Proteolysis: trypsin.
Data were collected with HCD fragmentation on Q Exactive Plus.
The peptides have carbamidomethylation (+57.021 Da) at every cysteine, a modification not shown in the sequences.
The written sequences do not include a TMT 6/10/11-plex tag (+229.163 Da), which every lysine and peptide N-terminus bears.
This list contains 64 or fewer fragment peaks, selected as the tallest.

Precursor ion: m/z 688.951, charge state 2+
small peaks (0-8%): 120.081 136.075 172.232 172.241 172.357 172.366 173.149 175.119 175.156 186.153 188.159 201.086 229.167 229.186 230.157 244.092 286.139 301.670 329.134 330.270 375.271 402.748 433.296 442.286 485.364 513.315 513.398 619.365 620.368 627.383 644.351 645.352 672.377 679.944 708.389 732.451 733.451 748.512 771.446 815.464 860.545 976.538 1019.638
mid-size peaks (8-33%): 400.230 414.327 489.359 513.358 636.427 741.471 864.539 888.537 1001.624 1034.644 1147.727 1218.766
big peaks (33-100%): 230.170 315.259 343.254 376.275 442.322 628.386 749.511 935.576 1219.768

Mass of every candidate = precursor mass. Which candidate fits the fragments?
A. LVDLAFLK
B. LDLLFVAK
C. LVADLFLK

Candidate C.

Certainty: 99%
Ion assignments: imm(F) at 120.081; whole tag at 230.170; internal-VAD at 286.139; a_1 at 315.259; b_1 at 343.254; y_1 at 376.275; a_2 at 414.327; b_2 at 442.322; a_3 at 485.364; y_2 at 489.359; b_3 at 513.358; b_4 at 628.386; y_3 at 636.427; parent-H2O²⁺ at 679.944; b_5 at 741.471; y_4 at 749.511; a_6 at 860.545; y_5 at 864.539; b_6 at 888.537; y_6 at 935.576; b_7 at 1001.624; y_7 at 1034.644
Looks chimeric with: FIELAGDAAEGLMLPAGR (3+), giving y_1 at 175.119; y_4 at 400.230; y_5 at 513.315; b_3 at 619.365; y_6 at 644.351; b_4 at 732.451